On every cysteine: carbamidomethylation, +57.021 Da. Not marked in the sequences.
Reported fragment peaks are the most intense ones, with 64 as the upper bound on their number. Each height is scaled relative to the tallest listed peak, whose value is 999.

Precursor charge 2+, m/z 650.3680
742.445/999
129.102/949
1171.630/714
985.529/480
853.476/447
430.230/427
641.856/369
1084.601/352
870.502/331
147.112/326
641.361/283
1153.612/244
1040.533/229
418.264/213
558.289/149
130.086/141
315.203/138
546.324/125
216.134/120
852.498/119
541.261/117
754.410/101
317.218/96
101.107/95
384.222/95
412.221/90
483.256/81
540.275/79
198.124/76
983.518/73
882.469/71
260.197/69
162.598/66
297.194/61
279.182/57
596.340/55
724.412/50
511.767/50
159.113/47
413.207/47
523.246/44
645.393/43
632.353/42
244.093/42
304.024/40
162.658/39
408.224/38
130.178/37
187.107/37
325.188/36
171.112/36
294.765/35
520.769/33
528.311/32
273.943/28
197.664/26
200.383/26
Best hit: KSVDQPVQTGIK (prob. 70%); else KSVDQPVQTGLK (prob. 30%)
Leucine and isoleucine cannot be told apart here.
Fragment assignments (first sequence): 147.112 y1, 260.197 y2, 317.218 y3, 418.264 y4, 546.324 y5, 645.393 y6, 742.445 y7, 870.502 y8, 985.529 y9, 1084.601 y10, 1171.630 y11, 216.134 b2, 315.203 b3, 430.230 b4, 558.289 b5, 754.410 b7, 882.469 b8, 983.518 b9, 1040.533 b10, 520.769 b10^2+, 1153.612 b11, 129.102 y1-H2O, 130.086 y1-NH3, 528.311 y5-H2O, 852.498 y8-H2O, 853.476 y8-NH3, 198.124 b2-H2O, 297.194 b3-H2O, 412.221 b4-H2O, 413.207 b4-NH3, 540.275 b5-H2O, 541.261 b5-NH3, 483.256 b9-H2O^2+, 511.767 b10-H2O^2+, 101.107 a1, 641.361 p-H2O^2+, 641.856 p-NH3^2+, 159.113 internal-SV-CO, 171.112 internal-GI, 187.107 internal-SV, 244.093 internal-DQ, 325.188 internal-QPV, 596.340 internal-PVQTGI

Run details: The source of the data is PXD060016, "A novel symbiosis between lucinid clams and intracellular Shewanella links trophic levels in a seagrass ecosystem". Sample conditions: organism: Loripes orbiculatus with symbionts (Candidatus Thiodiazotropha taylori, Shewanella sp.); material: gill tissue; setting: intertidal seagrass sediment. Peptides were generated by digestion with trypsin. The measurements used Q Exactive HF as the mass spectrometer and HCD for fragmentation.